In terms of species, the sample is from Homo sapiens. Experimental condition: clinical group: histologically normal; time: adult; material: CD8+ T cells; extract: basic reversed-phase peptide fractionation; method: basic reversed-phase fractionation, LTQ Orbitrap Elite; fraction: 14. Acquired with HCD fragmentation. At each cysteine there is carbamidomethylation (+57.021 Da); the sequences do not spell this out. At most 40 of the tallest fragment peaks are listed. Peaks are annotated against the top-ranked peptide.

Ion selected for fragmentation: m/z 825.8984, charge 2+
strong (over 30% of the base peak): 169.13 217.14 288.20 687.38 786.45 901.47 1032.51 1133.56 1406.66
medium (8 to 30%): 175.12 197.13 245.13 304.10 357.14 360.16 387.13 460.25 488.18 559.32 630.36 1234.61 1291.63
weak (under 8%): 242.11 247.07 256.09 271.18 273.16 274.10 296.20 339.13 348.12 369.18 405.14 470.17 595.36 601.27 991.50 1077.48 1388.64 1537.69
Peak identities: 175.12 -> y1 +R, 288.20 -> y2 +L, 460.25 -> y4 +GD, 559.32 -> y5 +V, 630.36 -> y6 +A, 687.38 -> y7 +G, 786.45 -> y8 +V, 901.47 -> y9 +D, 1032.51 -> y10 +M, 1133.56 -> y11 +T, 1234.61 -> y12 +T, 1291.63 -> y13 +G, 1406.66 -> y14 +D, 1537.69 -> y15 +M, 245.13 -> b2 +IM, 360.16 -> b3 +D, 271.18 -> y2-NH3, 1388.64 -> y14-H2O, 601.27 -> b6-H2O, 217.14 -> a2, 247.07 -> MD internal, 256.09 -> DGT-H2O internal, 274.10 -> DGT internal, 304.10 -> MDG internal, 348.12 -> TMD internal, 405.14 -> MDGT internal
Peptide call: IMDGTTMDVGAVGDLR
Assignment confidence: near certain, 99%
Competing matches: -
Mods: none
Monoisotopic mass: 1649.7753 Da
Precursor error: +4.2 ppm
Intensity explained: 82%
Bonds covered: 14 of 15
Taxon: Homo sapiens
Neutral mass: 1649.782 Da
Residues the ladder does not order: G13-D14